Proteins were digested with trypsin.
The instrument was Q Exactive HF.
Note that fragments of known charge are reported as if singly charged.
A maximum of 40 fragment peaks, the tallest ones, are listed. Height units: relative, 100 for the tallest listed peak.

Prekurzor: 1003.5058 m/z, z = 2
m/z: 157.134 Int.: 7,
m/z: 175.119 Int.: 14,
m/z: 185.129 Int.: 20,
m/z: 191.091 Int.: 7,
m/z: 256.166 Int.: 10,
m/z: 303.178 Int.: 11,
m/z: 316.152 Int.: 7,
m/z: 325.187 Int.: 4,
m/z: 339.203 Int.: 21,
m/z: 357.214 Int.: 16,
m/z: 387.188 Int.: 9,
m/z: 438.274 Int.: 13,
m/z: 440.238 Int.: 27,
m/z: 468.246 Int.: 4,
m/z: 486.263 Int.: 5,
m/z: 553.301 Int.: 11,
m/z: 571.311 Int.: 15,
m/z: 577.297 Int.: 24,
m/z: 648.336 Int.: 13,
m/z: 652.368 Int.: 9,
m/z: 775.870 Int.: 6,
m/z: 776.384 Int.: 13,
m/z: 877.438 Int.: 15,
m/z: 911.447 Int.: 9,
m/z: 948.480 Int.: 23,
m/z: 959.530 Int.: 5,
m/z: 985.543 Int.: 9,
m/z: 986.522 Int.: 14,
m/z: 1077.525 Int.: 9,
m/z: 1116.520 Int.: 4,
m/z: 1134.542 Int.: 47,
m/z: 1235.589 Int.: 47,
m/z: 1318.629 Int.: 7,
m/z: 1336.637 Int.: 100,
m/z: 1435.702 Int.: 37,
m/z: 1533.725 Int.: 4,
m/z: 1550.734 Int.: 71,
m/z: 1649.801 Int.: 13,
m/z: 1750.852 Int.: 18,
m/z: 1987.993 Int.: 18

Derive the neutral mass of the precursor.
In daltons, 2004.997, from (m/z − 1.00728) × 2.

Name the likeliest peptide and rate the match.
ALATVDVTTGEATQAHHQR
Est. probability: 99%
Next best: none close

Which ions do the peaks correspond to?
1336.637: y12
1550.734: y14
1235.589: y11
1134.542: y10
1435.702: y13
440.238: y3
577.297: y4
948.480: y8
339.203: b4-H2O
185.129: b2
1750.852: y16
357.214: b4
571.311: b6
877.438: y7
175.119: y1
438.274: b5-H2O
648.336: y5
1649.801: y15
553.301: b6-H2O
303.178: y2
256.166: b3
387.188: int(ATVD)
1077.525: y9
652.368: b7-H2O
911.447: y17++
1318.629: y12-H2O
316.152: int(TVD)
157.134: a2
775.870: y14++

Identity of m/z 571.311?
m/z: 571.311 | Ion: b6 | Description: the first 6 residues (ALATVD), charge 1+

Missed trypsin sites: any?
The peptide contains none.

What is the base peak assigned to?
m/z 1336.637 is labelled y12, which refers to the last 12 residues (TTGEATQAHHQR), charge 1+.